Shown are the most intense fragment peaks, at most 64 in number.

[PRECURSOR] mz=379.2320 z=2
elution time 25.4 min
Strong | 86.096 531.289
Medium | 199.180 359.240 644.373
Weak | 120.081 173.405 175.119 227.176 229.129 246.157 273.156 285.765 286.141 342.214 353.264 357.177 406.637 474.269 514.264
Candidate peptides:
  LLGDLAR	99%
Theoretical neutral mass: 756.4494 Da
Mass error: +0.1 ppm
Cleavages seen: 6 of 6
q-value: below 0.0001
Protein match: S-adenosylmethionine:tRNA ribosyltransferase-isomerase (queA, A0A0D8FXP3)
Location: 190-196
Protein's organism: Ferrimicrobium acidiphilum
Order not shown by the fragments: none
What each peak is: y1 = 175.119, y2 = 246.157, y3 = 359.240, y4 = 474.269, y5 = 531.289, y6 = 644.373, b2 = 227.176, y2-NH3 = 229.129, y3-NH3 = 342.214, y5-NH3 = 514.264, a2 = 199.180, LGD internal = 286.141, GDLA internal = 357.177, imm L/I = 86.096

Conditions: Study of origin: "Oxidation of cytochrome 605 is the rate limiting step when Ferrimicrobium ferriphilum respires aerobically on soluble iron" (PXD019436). The sample originates from Ferrimicrobium acidiphilum DSM 19497. Sample conditions: strain: DSM 19497; material: cells. The enzyme used for digestion was trypsin. Instrument used: Orbitrap Fusion. Fragmentation used: HCD.